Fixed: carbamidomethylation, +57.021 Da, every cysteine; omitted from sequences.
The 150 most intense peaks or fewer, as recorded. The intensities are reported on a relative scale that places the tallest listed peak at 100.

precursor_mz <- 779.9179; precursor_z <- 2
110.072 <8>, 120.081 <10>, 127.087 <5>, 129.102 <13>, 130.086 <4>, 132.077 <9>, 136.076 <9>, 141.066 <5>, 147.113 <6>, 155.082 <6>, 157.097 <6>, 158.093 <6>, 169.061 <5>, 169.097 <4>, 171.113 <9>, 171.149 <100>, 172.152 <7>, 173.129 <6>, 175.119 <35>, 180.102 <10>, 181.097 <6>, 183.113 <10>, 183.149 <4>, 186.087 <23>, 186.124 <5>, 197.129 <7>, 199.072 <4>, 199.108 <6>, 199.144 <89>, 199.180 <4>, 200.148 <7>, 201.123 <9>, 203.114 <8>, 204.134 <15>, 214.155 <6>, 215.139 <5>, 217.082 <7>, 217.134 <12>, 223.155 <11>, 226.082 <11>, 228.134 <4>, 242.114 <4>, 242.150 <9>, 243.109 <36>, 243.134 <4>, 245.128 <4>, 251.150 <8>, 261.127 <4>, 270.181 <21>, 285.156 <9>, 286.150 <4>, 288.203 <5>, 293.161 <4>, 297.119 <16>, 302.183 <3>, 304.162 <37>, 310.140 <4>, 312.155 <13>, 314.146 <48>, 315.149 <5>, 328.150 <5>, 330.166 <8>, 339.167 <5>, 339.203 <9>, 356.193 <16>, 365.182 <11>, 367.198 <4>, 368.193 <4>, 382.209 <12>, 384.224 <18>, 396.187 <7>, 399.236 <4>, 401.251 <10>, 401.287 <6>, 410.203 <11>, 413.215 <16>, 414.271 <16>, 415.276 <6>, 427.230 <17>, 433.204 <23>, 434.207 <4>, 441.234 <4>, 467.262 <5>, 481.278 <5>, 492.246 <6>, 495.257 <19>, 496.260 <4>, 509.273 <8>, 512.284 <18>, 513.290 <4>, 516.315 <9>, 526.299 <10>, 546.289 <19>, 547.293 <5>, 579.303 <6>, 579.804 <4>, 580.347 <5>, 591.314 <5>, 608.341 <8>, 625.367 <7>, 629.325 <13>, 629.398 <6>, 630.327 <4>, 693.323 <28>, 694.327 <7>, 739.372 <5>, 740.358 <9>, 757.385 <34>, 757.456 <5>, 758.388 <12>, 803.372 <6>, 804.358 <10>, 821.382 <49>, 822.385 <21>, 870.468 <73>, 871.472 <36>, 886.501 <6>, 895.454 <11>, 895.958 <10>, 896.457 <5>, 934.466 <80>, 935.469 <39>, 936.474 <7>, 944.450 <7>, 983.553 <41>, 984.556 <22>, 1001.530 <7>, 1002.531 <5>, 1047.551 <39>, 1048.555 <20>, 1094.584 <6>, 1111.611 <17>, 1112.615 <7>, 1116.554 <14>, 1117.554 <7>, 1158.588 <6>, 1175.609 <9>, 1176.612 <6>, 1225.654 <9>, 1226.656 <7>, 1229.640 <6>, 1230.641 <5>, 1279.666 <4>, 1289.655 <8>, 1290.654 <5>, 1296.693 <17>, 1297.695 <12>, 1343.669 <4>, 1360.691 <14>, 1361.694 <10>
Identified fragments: 158.093 = y1-NH3+, 171.113 = VA internal, 171.149 = a2+, 172.152 = a2+ 13C, 175.119 = y1+, 186.087 = AN internal, 199.144 = b2+, 200.148 = b2+ 13C, 214.155 = QI-CO internal, 215.139 = LE-CO internal, 242.150 = QI internal, 243.109 = NQ internal, 243.134 = LE internal, 261.127 = M[+15.9949]L internal, 270.181 = b3+, 285.156 = VAN internal, 286.150 = y2-H2O+, 304.162 = y2+, 314.146 = ANQ internal, 315.149 = ANQ internal 13C, 356.193 = NQI internal, 367.198 = b4-NH3+, 384.224 = b4+, 413.215 = VANQ internal, 427.230 = ANQI internal, 433.204 = y3+, 434.207 = y3+ 13C, 495.257 = b5-NH3+, 496.260 = b5-NH3+ 13C, 512.284 = b5+, 513.290 = b5+ 13C, 546.289 = y4+, 547.293 = y4+ 13C, 579.303 = y9-H2O++, 579.804 = y9-H2O++ 13C, 608.341 = b6-NH3+, 625.367 = b6+, 629.325 = y5-CH4SO+, 630.327 = y5-CH4SO+ 13C, 693.323 = y5+, 694.327 = y5+ 13C, 757.385 = y6-CH4SO+, 758.388 = y6-CH4SO+ 13C, 803.372 = y6-H2O+, 804.358 = y6-NH3+, 821.382 = y6+, 822.385 = y6+ 13C, 870.468 = y7-CH4SO+, 871.472 = y7-CH4SO+ 13C, 934.466 = y7+, 935.469 = y7+ 13C, 936.474 = y7+ 13C2, 983.553 = y8-CH4SO+, 984.556 = y8-CH4SO+ 13C, 1047.551 = y8+, 1048.555 = y8+ 13C, 1111.611 = y9-CH4SO+, 1112.615 = y9-CH4SO+ 13C, 1158.588 = y9-NH3+, 1175.609 = y9+, 1176.612 = y9+ 13C, 1225.654 = y10-CH4SO+, 1226.656 = y10-CH4SO+ 13C, 1289.655 = y10+, 1290.654 = y10+ 13C, 1296.693 = y11-CH4SO+, 1297.695 = y11-CH4SO+ 13C, 1343.669 = y11-NH3+, 1360.691 = y11+, 1361.694 = y11+ 13C
First choice: VVANQIIQM[+15.9949]LEER, probability 99%
Modifications: oxidation on M9; Molecular formula: C66H115N19O22S; Mass error: +1.8 ppm; Share of listed intensity explained: 70%; Bonds covered: 11 of 12; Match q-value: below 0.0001; Taxon: Aliivibrio salmonicida; Measured neutral mass: 1557.821 Da; Stretches of unproven order: none

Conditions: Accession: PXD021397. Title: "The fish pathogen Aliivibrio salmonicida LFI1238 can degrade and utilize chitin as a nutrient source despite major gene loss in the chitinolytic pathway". The material is from Aliivibrio salmonicida LFI1238. Cultures in minimal medium with 1% beta-chitin harvested at mid-exponential phase; supernatant, pellet and chitin-bound fractions; BugBuster lysis, TCA precipitation, short SDS-gel cleanup, in-gel trypsin digestion, C18 ZipTip; label-free LC-MS/MS on Q Exactive. Recorded for this sample: strain: LFI1238; medium: minimal medium with 1% beta-chitin as sole carbon source; time: mid-exponential phase. The proteins were cleaved with trypsin. Run on Q Exactive, fragmented with HCD.